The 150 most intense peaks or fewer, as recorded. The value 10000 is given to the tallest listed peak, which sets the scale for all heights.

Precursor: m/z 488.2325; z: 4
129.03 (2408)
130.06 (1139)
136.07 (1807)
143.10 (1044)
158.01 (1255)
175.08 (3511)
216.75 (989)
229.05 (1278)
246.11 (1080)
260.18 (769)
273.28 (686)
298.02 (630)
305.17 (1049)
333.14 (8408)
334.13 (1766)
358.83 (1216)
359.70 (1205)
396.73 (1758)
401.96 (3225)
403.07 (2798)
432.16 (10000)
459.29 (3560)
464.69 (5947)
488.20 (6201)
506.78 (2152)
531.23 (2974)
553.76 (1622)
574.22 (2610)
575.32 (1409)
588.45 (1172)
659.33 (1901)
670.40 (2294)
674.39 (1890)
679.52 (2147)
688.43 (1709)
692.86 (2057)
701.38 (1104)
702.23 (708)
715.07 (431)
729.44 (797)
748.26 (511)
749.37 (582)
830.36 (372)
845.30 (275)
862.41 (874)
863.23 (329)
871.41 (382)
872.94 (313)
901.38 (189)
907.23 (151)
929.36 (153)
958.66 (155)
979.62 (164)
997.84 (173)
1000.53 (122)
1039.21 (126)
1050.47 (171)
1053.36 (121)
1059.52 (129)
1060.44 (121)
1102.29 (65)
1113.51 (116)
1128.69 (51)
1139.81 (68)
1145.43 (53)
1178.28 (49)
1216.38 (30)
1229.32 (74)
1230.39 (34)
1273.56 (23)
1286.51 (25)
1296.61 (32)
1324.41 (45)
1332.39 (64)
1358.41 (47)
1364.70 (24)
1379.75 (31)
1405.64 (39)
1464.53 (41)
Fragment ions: 129.03 is y1-H2O | 175.08 is a2 | 216.75 is y4++ | 260.18 is b3 | 273.28 is b5++ | 432.16 is y4 | 531.23 is y14+++ | 574.22 is a6 | 830.36 is b8
Candidate: MAGVWGNNKM[+15.9949]AGVWGNNK, good
Calculated monoisotopic mass: 1948.9036 Da
Precursor mass error: -1.4 ppm
Matched intensity: 25%
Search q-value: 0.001
Residues whose order the peaks leave open: M1-G3, G6-N8, K9-W14, G15-K18

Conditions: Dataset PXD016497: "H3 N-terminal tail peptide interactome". This sample is of Xenopus laevis origin. Recorded for this sample: material: egg extract; extract: biotinylated H3.3 N-terminal tail peptide pull-down, streptavidin beads. Enzyme: trypsin. Fragmentation by HCD; spectra measured on Orbitrap Fusion. Fragment m/z values are accurate only to about 0.5.